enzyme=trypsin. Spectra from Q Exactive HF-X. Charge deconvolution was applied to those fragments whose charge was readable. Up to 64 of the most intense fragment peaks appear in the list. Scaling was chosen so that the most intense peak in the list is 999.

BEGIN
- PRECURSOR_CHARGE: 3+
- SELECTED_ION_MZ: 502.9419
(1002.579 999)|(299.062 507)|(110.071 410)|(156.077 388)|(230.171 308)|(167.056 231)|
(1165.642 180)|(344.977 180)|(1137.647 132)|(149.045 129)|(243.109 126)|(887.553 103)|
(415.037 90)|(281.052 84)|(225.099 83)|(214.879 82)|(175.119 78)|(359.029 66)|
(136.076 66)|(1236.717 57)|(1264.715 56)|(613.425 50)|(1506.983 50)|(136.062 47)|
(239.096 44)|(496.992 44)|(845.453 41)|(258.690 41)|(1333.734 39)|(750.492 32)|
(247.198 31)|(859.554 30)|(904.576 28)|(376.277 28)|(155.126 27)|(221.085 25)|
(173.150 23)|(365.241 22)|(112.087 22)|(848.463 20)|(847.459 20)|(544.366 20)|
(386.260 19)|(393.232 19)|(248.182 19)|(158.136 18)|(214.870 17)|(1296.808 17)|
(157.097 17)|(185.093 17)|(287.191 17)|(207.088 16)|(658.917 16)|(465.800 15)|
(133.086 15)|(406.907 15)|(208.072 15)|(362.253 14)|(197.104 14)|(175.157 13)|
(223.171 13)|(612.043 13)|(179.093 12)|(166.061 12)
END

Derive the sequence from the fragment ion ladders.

With m/z 502.9419 and charge 3+, the precursor has a neutral mass of 1505.804 Da.

From the N-terminus, the b series, with one proton (1.007) as its origin:
b1 393.232: +392.225 = Y with the terminal +229.16
b2 750.492: +357.260 = K(+229.16)
b3 887.553: +137.061 = H
b4 1002.579: +115.026 = D
b5 1165.642: +163.063 = Y
b6 1264.715: +99.073 = V
Mass difference, last b ion to MH+ minus H2O: 224.09 = perhaps H + S (order unknown)

Reading, N- to C-terminus: (tmt)-YK(tmt)HDYV{224.09} (unresolved stretches are given as masses).

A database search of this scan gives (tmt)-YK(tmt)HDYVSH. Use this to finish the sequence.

- SH: calculated 224.091, observed 224.09
Calculated mass 1505.803 Da; observed 1505.804 Da.

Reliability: secure, 99%
Assignments: y1 = 156.077; y2 = 243.109; b1 = 393.232; b2 = 750.492; b3 = 887.553; b4 = 1002.579; b5 = 1165.642; b6 = 1264.715; y2-H2O = 225.099; b7-H2O = 1333.734; a1 = 365.241; a3 = 859.554; a5 = 1137.647; a6 = 1236.717; imm. H = 110.071; imm. Y = 136.076; tag ion = 230.171